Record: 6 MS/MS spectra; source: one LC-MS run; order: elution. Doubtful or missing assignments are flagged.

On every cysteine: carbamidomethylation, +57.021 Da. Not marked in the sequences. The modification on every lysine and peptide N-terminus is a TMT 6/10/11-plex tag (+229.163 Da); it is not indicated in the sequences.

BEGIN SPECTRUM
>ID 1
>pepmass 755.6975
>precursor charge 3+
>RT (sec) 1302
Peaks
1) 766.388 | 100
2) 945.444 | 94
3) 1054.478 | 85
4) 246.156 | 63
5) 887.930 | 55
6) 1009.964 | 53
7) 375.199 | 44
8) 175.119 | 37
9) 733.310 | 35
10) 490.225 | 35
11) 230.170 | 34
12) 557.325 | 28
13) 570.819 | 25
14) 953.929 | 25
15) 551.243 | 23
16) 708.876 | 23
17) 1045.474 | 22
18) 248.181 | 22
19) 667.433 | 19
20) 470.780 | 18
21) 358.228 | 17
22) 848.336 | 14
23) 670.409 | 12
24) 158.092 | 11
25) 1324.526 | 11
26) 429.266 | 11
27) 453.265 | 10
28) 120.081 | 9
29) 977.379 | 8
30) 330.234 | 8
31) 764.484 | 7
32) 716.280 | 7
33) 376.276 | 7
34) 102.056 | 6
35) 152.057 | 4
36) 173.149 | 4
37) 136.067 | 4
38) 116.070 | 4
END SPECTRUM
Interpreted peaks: y(1) at 175.119 | y(2) at 246.156 | y(3) at 375.199 | y(4) at 490.225 | y(6) at 733.310 | y(7) at 848.336 | y(8) at 977.379 | y(11) at 1324.526 | y(16)^2+ at 953.929 | b(1) at 358.228 | b(2) at 429.266 | b(3) at 557.325 | b(4) at 670.409 | b(6)^2+ at 470.780 | b(8)^2+ at 570.819 | b(10)^2+ at 708.876 | b(11)^2+ at 766.388 | b(13)^2+ at 887.930 | b(14)^2+ at 945.444 | b(15)^2+ at 1009.964 | b(16)^2+ at 1045.474 | y(1)-NH3 at 158.092 | y(6)-NH3 at 716.280 | a(1) at 330.234 | imm. E at 102.056 | imm. F at 120.081 | intact tag at 230.170
ID: QAQLNRAEFEDQDDEAR with an M+1 precursor
Confidence in the match: very high, 99%
Alternative assignments: -

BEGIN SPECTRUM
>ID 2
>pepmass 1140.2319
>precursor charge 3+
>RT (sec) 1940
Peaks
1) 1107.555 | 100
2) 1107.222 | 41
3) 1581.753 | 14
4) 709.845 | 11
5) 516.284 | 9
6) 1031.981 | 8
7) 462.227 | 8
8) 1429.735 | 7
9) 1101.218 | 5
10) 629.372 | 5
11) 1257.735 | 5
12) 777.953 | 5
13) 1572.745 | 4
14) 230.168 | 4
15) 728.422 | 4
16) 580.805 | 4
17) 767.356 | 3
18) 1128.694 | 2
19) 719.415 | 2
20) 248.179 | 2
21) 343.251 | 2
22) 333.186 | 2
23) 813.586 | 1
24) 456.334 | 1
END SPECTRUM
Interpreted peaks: y(3) at 333.186 | y(4) at 462.227 | y(7)^2+ at 516.284 | y(8)^2+ at 580.805 | y(10)^2+ at 709.845 | y(11)^2+ at 767.356 | b(1) at 343.251 | b(2) at 456.334 | b(3) at 813.586 | b(6) at 1128.694 | b(7) at 1257.735 | b(7)^2+ at 629.372 | b(9)^2+ at 728.422 | b(10)^2+ at 777.953 | y(16)-H3PO4^2+ at 1031.981 | b(9)-H2O^2+ at 719.415 | b(19)-H3PO4^2+ at 1429.735 | intact tag at 230.168
ID: LLKEGEEPTVYS(+79.97)DEEEPKDESAR with an M+1 precursor
Confidence in the match: high, 90%
Alternative assignments: LLKEGEEPT(+79.97)VYSDEEEPKDESAR with an M+1 precursor [very low, 10%]

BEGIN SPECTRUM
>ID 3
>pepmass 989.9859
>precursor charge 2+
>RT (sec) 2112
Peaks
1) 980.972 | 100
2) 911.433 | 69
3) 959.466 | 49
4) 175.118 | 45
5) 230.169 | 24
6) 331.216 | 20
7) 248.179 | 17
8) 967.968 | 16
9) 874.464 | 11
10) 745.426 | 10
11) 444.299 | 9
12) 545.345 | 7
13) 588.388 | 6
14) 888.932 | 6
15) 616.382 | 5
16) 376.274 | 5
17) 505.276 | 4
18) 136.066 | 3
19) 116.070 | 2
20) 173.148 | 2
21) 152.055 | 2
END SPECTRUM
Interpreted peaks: y(1) at 175.118 | b(1) at 331.216 | b(2) at 444.299 | b(3) at 545.345 | b(4) at 616.382 | b(5) at 745.426 | b(6) at 874.464 | a(4) at 588.388 | p-NH3^2+ at 980.972 | intact tag at 230.169
ID: TLTAEEAEEEWERR with an M+1 precursor
Confidence in the match: very high, 99%
Alternative assignments: -

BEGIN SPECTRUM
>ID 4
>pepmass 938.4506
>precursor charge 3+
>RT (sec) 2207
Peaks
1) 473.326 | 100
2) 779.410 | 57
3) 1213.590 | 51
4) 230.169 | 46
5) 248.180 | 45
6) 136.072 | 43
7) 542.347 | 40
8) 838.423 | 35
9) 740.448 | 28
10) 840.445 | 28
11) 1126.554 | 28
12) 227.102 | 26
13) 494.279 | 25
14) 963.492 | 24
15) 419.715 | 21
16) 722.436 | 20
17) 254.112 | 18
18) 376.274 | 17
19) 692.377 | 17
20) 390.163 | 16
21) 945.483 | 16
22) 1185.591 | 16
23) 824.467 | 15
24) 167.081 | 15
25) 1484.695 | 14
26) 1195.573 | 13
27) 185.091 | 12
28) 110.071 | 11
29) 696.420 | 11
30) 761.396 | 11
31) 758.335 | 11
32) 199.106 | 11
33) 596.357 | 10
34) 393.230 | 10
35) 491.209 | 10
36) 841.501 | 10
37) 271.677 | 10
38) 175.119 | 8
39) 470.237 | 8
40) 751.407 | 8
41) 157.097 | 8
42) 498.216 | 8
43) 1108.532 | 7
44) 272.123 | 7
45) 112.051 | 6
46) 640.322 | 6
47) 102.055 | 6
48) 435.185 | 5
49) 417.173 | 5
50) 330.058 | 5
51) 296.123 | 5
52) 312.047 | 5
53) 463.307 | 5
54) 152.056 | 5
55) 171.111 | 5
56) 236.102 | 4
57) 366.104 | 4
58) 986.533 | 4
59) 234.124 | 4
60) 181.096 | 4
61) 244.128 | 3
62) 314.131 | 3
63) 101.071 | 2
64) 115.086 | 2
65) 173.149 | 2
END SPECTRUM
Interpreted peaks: y(1) at 376.274 | y(2) at 473.326 | y(3) at 640.322 | y(5) at 838.423 | y(5)^2+ at 419.715 | y(6)^2+ at 470.237 | b(1) at 393.230 | b(2) at 494.279 | b(4) at 692.377 | b(5) at 779.410 | b(7) at 963.492 | b(8) at 1126.554 | b(9) at 1213.590 | b(12) at 1484.695 | y(3)-H3PO4 at 542.347 | y(3)-H3PO4^2+ at 271.677 | y(5)-H3PO4 at 740.448 | y(6)-H3PO4 at 841.501 | b(5)-H2O at 761.396 | b(7)-H2O at 945.483 | b(9)-H2O at 1195.573 | a(9) at 1185.591 | internal-SP-CO at 157.097 | internal-SP-H2O at 167.081 | internal-TP-CO at 171.111 | internal-TP-H2O at 181.096 | internal-SP at 185.091 | internal-TP at 199.106 | internal-PE at 227.102 | internal-SPS-H2O at 254.112 | internal-SPS at 272.123 | internal-SPE-H2O at 296.123 | internal-SPE at 314.131 | internal-PTS(+79.97) at 366.104 | internal-PEY at 390.163 | internal-SPSY at 435.185 | internal-PEYT at 491.209 | internal-PSSPE at 498.216 | imm. E at 102.055 | intact tag at 230.169
ID: YTPTSPSYSPSSPEYTPTS(+79.97)PK with an M+1 precursor
Confidence in the match: very high, 99%
Alternative assignments: -

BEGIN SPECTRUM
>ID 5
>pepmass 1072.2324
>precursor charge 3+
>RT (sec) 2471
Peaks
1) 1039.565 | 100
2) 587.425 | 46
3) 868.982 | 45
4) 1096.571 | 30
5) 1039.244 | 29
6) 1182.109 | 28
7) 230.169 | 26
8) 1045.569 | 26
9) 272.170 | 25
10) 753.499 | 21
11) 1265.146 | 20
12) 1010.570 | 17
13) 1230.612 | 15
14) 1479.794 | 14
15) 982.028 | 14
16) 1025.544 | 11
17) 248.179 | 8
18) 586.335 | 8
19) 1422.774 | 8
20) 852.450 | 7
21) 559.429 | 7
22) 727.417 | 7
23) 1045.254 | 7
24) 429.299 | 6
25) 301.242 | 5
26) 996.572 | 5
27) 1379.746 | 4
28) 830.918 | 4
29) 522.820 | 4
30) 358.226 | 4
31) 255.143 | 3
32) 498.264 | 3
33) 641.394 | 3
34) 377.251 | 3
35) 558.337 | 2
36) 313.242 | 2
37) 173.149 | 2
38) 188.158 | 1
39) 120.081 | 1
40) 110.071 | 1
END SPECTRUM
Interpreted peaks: y(2) at 272.170 | y(4) at 498.264 | y(8) at 852.450 | y(10) at 1096.571 | y(11)^2+ at 727.417 | y(13)^2+ at 868.982 | y(15)^2+ at 982.028 | y(16)^2+ at 1025.544 | y(19)^2+ at 1182.109 | b(1) at 587.425 | y(2)-NH3 at 255.143 | y(21)-H3PO4^2+ at 1265.146 | b(3)-H3PO4 at 753.499 | b(3)-H3PO4^2+ at 377.251 | b(9)-H3PO4 at 1379.746 | b(12)-H3PO4^2+ at 1010.570 | b(20)-H3PO4^2+ at 1422.774 | a(1) at 559.429 | p-H3PO4^3+ at 1039.244 | internal-PWK at 641.394 | imm. F at 120.081 | intact tag at 230.169
ID: KPS(+79.97)PSESPEPWKPFPAVSPEPR with an M+1 precursor
Confidence in the match: high, 90%
Alternative assignments: -

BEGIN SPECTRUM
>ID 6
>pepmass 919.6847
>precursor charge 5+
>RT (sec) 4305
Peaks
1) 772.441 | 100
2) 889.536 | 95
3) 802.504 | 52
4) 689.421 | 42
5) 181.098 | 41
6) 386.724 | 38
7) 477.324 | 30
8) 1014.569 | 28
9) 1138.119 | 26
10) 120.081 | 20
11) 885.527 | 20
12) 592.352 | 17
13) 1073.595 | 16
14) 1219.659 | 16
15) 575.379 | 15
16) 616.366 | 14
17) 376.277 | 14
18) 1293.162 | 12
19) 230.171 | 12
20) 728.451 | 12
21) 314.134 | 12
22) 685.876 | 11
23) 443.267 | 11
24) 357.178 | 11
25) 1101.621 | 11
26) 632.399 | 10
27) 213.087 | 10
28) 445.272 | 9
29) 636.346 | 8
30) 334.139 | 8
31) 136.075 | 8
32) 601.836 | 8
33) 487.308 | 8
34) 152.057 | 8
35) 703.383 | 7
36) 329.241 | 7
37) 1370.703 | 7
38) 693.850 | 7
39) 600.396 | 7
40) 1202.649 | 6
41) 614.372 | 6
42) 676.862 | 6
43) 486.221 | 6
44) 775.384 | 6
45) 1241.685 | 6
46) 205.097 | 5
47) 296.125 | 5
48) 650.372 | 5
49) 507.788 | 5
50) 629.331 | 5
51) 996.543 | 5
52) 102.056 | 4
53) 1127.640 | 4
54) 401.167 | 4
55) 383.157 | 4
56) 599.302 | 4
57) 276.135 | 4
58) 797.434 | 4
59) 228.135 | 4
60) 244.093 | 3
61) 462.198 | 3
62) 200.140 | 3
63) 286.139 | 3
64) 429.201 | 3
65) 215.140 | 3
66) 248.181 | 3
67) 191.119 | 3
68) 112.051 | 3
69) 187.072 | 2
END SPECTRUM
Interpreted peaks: y(1) at 376.277 | y(2) at 477.324 | y(3) at 592.352 | b(1) at 329.241 | b(3) at 575.379 | b(4) at 632.399 | b(5) at 689.421 | b(6) at 802.504 | b(7) at 889.536 | b(9) at 1101.621 | b(16)^2+ at 1073.595 | b(17)^2+ at 1138.119 | b(18)^2+ at 1219.659 | y(5)-CH4SO at 772.441 | y(6)-CH4SO at 885.527 | y(7)-CH4SO at 1014.569 | internal-GE at 187.072 | internal-NI-CO at 200.140 | internal-FG at 205.097 | internal-PD at 213.087 | internal-NI at 228.135 | internal-EN at 244.093 | internal-FGA at 276.135 | internal-PDT-H2O at 296.125 | internal-PDT at 314.134 | internal-FGE at 334.139 | internal-IEN at 357.178 | internal-SPDT at 401.167 | internal-GEIE at 429.201 | internal-EIEN at 486.221 | internal-KE at 487.308 | internal-IKE at 600.396 | internal-KEY at 650.372 | internal-EQIK at 728.451 | imm. E at 102.056 | imm. F at 120.081 | imm. Y at 136.075 | intact tag at 230.171
ID: VFVGGLSPDTSEEQIKEYFGAFGEIENIELPM(+15.99)DTK with an M+1 precursor
Confidence in the match: moderate, 80%
Alternative assignments: VFVGGLSPDTSEEQIKEYFGAFGEIEN(+0.98)IELPM(+15.99)DTK [very low, 5%]

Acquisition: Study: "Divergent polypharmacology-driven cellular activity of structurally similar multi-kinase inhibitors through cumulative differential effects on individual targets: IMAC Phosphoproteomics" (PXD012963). The sample material stems from Homo sapiens. Digest: trypsin. Acquisition was done on Q Exactive.